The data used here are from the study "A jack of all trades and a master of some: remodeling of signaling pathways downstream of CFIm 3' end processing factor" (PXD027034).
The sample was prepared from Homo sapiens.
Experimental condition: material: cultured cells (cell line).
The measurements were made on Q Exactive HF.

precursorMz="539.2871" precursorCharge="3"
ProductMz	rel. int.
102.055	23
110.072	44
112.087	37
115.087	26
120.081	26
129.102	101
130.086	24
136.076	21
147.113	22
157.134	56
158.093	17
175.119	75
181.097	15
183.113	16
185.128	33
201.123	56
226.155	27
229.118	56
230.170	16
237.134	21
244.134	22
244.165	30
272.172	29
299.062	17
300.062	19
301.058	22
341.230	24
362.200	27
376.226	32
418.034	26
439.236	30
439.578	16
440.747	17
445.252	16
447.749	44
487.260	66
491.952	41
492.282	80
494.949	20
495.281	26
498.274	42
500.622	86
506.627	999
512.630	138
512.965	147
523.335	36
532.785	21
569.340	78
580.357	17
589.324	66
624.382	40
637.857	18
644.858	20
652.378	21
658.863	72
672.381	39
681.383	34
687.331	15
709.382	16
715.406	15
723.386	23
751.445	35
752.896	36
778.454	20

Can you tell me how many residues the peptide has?
15 residues long.

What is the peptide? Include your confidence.
ALRLS[Phospho]TPGPRPSGAR, probability 0.85; ALRLST[Phospho]PGPRPSGAR, probability 0.10
The fragments leave the site open.

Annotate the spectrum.
R-NH3 immonium at 112.087; a2 at 157.134; y1-NH3 at 158.093; y1 at 175.119; b2 at 185.128; y5++ at 244.134; b3 at 341.230; y7-NH3++ at 362.200; y9-NH3++ at 439.236; y9++ at 447.749; y5 at 487.260; y10++ at 498.274; precursor-H3PO4+++ at 506.627; b5-H3PO4 at 523.335; y11-H3PO4++ at 532.785; y12-H3PO4++ at 589.324; b6-H3PO4 at 624.382; b14-H3PO4++ at 672.381; y7-NH3 at 723.386; b8-H3PO4 at 778.454

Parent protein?
Protein FAM219B (FAM219B, Q5XKK7), residues 10 to 24.

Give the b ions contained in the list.
b2 and b3.